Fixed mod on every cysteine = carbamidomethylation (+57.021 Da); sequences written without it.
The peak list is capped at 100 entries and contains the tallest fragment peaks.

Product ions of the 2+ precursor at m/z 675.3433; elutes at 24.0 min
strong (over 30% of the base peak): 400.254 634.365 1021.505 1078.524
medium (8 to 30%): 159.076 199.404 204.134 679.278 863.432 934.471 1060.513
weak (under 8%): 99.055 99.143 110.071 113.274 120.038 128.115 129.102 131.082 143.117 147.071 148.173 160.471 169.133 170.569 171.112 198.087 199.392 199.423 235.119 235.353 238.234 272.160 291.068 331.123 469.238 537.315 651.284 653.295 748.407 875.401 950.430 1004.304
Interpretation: TGIGSADNPHPVGK
P(correct): 99%
PTMs: none
Formula: C57H92N18O20
Calculated mass: 1348.6735 Da
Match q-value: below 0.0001
Neutral mass: 1348.672 Da
Order not shown by the fragments: T1-G2, P11-V12, G13-K14
Peak identities:
1078.524: y11
400.254: y4
634.365: y6
1021.505: y10
204.134: y2
159.076: b2
934.471: y9
1060.513: y11-18
863.432: y8
748.407: y7
537.315: y5
950.430: b10
331.123: internal GSAD
272.160: b3
171.112: internal GI
110.071: imm(H)
129.102: y1-18
469.238: b6-18
235.119: internal PH
131.082: a2
143.117: internal GI-28

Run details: Biological source: Schistosoma mansoni. Sample conditions: material: esophageal fragment of adult worm; time: adult, 45 days after mouse infection. The peptides result from digestion with trypsin. Acquisition was done on Q Exactive HF.